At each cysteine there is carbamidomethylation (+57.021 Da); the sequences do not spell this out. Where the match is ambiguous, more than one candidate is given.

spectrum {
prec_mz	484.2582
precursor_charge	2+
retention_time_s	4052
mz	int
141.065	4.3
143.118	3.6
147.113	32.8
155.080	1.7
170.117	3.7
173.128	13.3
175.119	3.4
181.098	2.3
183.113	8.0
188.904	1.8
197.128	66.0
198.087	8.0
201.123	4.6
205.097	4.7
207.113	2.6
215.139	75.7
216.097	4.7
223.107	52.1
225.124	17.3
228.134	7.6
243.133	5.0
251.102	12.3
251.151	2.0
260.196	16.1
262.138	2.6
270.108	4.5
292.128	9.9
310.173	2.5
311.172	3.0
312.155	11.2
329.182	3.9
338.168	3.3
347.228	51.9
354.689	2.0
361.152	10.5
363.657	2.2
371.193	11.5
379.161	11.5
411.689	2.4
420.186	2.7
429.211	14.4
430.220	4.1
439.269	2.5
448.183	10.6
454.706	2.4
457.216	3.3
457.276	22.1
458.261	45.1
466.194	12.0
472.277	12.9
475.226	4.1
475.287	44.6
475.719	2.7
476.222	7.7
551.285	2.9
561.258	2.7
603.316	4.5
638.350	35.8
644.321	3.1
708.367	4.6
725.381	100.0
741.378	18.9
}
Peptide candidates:
  ELSYQSLK, 0.99
Theoretical neutral mass: 966.5022 Da | Mass error: -0.4 ppm | Intensity explained: 72% | Backbone bonds with an ion: 6 of 7 | Protein: Lipoprotein (B9G79_12370, A0A1Z3NA07) | Location: 124-131 | Protein's organism: Bdellovibrio bacteriovorus | Precursor neutral mass: 966.502 Da
Peak labels: y1 147.113, y2 260.196, y3 347.228, y4 475.287, y5 638.350, y6 725.381, b2 243.133, y4-H2O 457.276, y4-NH3 458.261, b2-H2O 225.124, b3-H2O 312.155, a2 215.139, int(LS-CO) 173.128, int(LS-H2O) 183.113, int(QS-H2O) 198.087, int(LS) 201.123, int(QS) 216.097, int(SY-CO) 223.107, int(SY) 251.102, int(YQ) 292.128, int(QSL-H2O) 311.172, int(QSL) 329.182, int(SYQ-H2O) 361.152, int(SYQ) 379.161, int(SYQS) 466.194

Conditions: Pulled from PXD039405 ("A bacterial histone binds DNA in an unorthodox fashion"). Sample conditions: organism: Bdellovibrio bacteriovorus; material: cells; extract: whole cell extract; method: Q Exactive, HCD, 120 min gradient. The proteins had been digested by trypsin. Fragment ions were generated by HCD.